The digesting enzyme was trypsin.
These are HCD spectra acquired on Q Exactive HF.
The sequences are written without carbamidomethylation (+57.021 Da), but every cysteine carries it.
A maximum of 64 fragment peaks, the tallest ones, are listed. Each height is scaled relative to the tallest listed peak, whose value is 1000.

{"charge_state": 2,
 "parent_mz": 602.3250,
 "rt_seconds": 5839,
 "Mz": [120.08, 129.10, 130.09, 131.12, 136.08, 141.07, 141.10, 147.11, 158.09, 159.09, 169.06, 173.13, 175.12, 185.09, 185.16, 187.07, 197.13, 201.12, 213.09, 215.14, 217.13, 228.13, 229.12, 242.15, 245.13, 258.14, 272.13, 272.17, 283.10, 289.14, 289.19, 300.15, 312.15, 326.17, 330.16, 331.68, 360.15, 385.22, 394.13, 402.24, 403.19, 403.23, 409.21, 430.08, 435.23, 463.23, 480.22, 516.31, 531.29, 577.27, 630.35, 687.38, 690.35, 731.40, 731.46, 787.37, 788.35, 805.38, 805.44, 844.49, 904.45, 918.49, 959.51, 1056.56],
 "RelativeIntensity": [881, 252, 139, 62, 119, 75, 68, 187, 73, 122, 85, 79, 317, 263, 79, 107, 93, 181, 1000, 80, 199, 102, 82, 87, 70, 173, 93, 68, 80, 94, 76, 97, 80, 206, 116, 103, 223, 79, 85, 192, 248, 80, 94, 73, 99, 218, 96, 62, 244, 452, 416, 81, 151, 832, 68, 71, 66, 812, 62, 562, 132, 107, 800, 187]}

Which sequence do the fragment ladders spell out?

The precursor has m/z 602.3250 and charge 2+, which gives a neutral mass of 1202.635 Da.

y series, C-terminal residue first, counted from water plus a proton (19.018):
y1 175.12: +156.10 = R
y3 402.24: +227.12 = tentatively A + R, or L/I + N, or Q + V, order unknown
y4 531.29: +129.05 = E
y5 630.35: +99.06 = V
y6 731.40: +101.05 = T
y7 844.49: +113.09 = L/I
y8 959.51: +115.02 = D
y9 1056.56: +97.05 = P
Subtract the last y ion from the whole peptide (MH+): 147.08 = F

Starting from a proton (1.007), the b series reads from the N-terminus:
b2 245.13: +244.12 = tentatively F + P, or L/I + M, order unknown
b3 360.15: +115.02 = D

What the steps support is FPDLTVE(227.12 Da)R; they leave the rest open. I and L are not distinguished.

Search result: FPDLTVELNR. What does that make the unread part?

- LN: calculated 227.127, observed 227.12
The peptide's calculated mass is 1202.630 Da.

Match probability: 0.99
Peaks accounted for: 120.08 is immonium F, 158.09 is y1-NH3+, 173.13 is internal TV-CO, 175.12 is y1+, 185.09 is internal PD-CO, 197.13 is internal LT-H2O, 201.12 is internal TV, 213.09 is internal PD, 215.14 is internal LT, 217.13 is a2+, 228.13 is internal LN, 229.12 is internal DL, 245.13 is b2+, 272.13 is y2-NH3+, 312.15 is internal DLT-H2O, 326.17 is internal PDL, 330.16 is internal DLT, 360.15 is b3+, 385.22 is y3-NH3+, 402.24 is y3+, 531.29 is y4+, 630.35 is y5+, 731.40 is y6+, 844.49 is y7+, 959.51 is y8+, 1056.56 is y9+